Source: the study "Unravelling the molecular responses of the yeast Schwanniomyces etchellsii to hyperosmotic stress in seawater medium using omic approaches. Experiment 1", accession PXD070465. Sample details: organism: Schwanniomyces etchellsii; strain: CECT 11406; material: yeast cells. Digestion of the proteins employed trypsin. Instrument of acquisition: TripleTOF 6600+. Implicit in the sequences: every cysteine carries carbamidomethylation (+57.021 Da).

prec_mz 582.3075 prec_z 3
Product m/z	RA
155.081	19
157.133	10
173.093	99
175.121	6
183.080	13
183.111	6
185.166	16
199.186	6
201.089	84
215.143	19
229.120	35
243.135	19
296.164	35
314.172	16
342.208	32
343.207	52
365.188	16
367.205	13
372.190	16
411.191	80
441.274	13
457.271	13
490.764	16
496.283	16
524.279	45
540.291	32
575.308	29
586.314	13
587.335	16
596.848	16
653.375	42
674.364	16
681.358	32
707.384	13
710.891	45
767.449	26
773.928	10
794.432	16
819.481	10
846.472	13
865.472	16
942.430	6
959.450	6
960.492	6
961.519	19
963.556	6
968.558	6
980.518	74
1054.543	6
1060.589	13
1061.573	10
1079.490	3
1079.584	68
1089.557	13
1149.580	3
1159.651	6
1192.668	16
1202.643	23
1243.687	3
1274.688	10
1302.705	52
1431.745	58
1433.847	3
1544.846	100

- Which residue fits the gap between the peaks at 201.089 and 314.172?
  The residue mass of leucine or isoleucine (L/I) is 113.084, which matches the gap of 113.083.

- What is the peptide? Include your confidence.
  AELEEIVDFLKDPAR
Estimated confidence: confident, 99%

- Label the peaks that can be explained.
  173.093 (a_2) | 175.121 (y_1) | 183.080 (b_2-H2O) | 201.089 (b_2) | 296.164 (b_3-H2O) | 314.172 (b_3) | 343.207 (y_3) | 587.335 (y_10²⁺) | 707.384 (y_12-H2O²⁺) | 846.472 (y_7) | 961.519 (y_8) | 1060.589 (y_9) | 1302.705 (y_11) | 1431.745 (y_12) | 1544.846 (y_13)

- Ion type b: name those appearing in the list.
  b2 and b3.

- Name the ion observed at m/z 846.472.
  The ion observed at m/z 846.472 is y_7. It represents the last 7 residues (FLKDPAR), charge 1+.